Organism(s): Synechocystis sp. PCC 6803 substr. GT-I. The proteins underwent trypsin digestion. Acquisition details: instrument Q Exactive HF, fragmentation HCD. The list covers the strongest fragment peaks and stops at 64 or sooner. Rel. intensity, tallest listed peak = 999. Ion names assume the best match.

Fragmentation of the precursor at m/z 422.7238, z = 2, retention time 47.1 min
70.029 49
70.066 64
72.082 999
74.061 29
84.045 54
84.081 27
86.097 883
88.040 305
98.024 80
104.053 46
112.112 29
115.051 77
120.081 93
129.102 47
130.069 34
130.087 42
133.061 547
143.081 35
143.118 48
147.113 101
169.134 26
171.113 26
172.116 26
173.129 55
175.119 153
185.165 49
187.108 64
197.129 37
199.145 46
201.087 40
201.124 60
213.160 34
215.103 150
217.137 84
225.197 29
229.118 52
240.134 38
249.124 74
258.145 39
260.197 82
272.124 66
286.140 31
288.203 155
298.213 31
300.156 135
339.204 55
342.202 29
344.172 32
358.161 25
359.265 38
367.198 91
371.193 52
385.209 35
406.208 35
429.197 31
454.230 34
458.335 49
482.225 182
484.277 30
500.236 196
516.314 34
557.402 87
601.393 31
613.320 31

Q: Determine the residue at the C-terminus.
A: N, that is, asparagine.

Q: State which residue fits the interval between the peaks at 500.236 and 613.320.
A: A difference of 113.084 is observed; it matches leucine or isoleucine (L/I), residue mass 113.084.

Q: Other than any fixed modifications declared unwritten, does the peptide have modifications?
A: No, none.

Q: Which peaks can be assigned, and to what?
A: 133.061 [y1]; 201.087 [b2]; 272.124 [b3]; 385.209 [b4]; 500.236 [b5]; 613.320 [b6]; 115.051 [y1-H2O]; 215.103 [y2-NH3]; 367.198 [b4-H2O]; 482.225 [b5-H2O]; 143.081 [internal-AA]; 185.165 [internal-IV-CO]; 201.124 [internal-LD-CO]; 213.160 [internal-IV]; 229.118 [internal-LD]; 300.156 [internal-ALD]; 342.202 [internal-LDI]; 371.193 [internal-AALD]; 72.082 [immonium V]; 84.045 [immonium E-H2O]; 86.097 [immonium L/I]; 88.040 [immonium D]

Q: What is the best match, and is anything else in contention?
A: EAALDIVN
Assignment confidence: 0.98

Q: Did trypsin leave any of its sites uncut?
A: None were missed.

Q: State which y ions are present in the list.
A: y1.

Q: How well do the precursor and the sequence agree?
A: We calculate m/z 422.7242, so the error is -0.9 ppm.

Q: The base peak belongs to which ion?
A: The peak at m/z 72.082 is immonium V: the immonium ion of valine.